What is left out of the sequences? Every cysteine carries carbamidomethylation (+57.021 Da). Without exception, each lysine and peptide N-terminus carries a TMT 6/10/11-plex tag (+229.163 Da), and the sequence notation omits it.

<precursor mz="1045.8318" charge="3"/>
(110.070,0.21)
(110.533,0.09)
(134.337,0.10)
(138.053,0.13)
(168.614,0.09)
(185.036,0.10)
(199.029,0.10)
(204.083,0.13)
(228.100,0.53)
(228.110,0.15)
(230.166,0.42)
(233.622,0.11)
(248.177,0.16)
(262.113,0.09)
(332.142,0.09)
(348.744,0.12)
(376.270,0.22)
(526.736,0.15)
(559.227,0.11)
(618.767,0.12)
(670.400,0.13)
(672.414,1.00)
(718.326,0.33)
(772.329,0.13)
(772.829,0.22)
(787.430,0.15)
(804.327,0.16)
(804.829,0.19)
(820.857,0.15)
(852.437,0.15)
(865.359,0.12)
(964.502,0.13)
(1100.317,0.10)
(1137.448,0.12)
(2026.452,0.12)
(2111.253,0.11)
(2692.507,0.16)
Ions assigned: y1 +K at 376.270 | y4 +PQA at 672.414 | y5 +D at 787.430 | b4 at 718.326 | b5 +M[+15.9949] at 865.359 | b11++ at 804.327 | immonium H at 110.070 | whole tag at 230.166 | b11++ 13C at 804.829
Candidate: CVNDM[+15.9949]HNFTNEILTWDLDPQAK
Certainty: toss-up, 60%

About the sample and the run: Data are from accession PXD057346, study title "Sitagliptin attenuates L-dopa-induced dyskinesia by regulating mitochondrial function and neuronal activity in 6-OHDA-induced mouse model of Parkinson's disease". Material from Mus musculus was analysed. Recorded for this sample: run type: fraction series; material: striatum; mixed conditions: vehicle + L-dopa and sitagliptin + L-dopa; fraction: fraction 03. Protease used: trypsin. The mass spectrometer used was Orbitrap Exploris 240, with HCD as the fragmentation method.